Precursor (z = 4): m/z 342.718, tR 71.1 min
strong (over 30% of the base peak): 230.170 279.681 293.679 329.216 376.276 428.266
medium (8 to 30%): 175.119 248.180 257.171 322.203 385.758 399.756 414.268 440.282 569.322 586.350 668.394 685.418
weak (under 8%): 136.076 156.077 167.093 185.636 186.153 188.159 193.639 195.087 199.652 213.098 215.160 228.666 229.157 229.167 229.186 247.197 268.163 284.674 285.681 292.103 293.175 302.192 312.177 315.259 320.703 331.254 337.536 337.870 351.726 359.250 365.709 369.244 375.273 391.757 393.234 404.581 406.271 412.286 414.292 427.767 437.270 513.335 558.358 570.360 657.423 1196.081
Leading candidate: [TMT6plex]-RAEVLGHK[TMT6plex] (near certain)
Elemental formula: C55[13C]8H108N16[15N]2O15; Calculated mass: 1366.8451 Da; Bonds covered: 7 of 7; Protein: Septin-9 (SEPTIN9, Q9UHD8); Position in protein: 134-141
Assignments:
167.093,internal-GH-CO
193.639,b1(2+)
195.087,internal-GH
229.157,b2(2+)
230.170,cleaved tag
257.171,y2(2+)
284.674,b3-H2O(2+)
285.681,y3(2+)
293.679,b3(2+)
359.250,y1-NH3
376.276,y1
391.757,y5(2+)
399.756,b5(2+)
428.266,b6(2+)
440.282,b2-NH3
513.335,y2
558.358,a3
569.322,b3-NH3
570.360,y3
586.350,b3
657.423,a4
668.394,b4-NH3
685.418,b4

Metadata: Sampled organism(s): Homo sapiens. The sample: material: lung tissue; clinical group: never-smoker lung adenocarcinoma without EGFR or ALK alteration; extract: tryptic peptides, high-pH reversed-phase fraction, global proteome; fraction: 3. The enzyme used for digestion was trypsin. Spectra were recorded on Q Exactive using HCD fragmentation.